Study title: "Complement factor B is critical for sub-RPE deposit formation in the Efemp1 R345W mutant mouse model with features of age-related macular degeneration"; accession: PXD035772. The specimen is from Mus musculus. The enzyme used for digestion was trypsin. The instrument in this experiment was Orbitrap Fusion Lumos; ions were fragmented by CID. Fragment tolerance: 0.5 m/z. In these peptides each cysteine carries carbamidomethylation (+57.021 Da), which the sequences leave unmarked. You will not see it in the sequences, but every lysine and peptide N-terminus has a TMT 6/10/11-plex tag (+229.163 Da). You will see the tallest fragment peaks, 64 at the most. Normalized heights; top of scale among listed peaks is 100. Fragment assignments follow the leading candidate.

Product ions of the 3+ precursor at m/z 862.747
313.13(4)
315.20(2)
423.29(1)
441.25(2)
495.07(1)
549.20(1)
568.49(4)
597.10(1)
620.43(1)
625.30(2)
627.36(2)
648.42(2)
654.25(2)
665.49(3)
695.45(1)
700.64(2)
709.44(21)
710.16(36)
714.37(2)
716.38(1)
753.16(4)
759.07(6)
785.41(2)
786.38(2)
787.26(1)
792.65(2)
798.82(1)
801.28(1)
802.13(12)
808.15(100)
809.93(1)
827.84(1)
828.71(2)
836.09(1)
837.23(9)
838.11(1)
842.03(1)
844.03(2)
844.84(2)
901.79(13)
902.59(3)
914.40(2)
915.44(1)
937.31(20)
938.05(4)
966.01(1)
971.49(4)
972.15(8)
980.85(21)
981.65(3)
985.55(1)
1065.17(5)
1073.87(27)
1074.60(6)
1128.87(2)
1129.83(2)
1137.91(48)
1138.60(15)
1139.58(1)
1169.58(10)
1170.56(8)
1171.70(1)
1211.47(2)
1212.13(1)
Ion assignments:
313.13  y(2)
441.25  y(3)
568.49  b(8)²⁺
648.42  b(4)-NH3
665.49  b(4)
709.44  b(11)²⁺
714.37  y(5)
785.41  y(6)
792.65  b(13)-H2O²⁺
837.23  b(14)²⁺
901.79  b(15)²⁺
937.31  b(16)²⁺
980.85  b(17)²⁺
1073.87  b(18)²⁺
1137.91  b(19)²⁺
1169.58  y(10)
1170.56  y(10) M+1
1211.47  b(20)²⁺
Sequence: VQHAPPEM[Oxidation]GPQPSAEASWQFF, more likely than not, 80%; VQHAPP[Oxidation]EMGPQPSAEASWQFF, less likely, 10%; VQHAP[Oxidation]PEMGPQPSAEASWQFF, less likely, 10%
Measured neutral mass: 2585.219 Da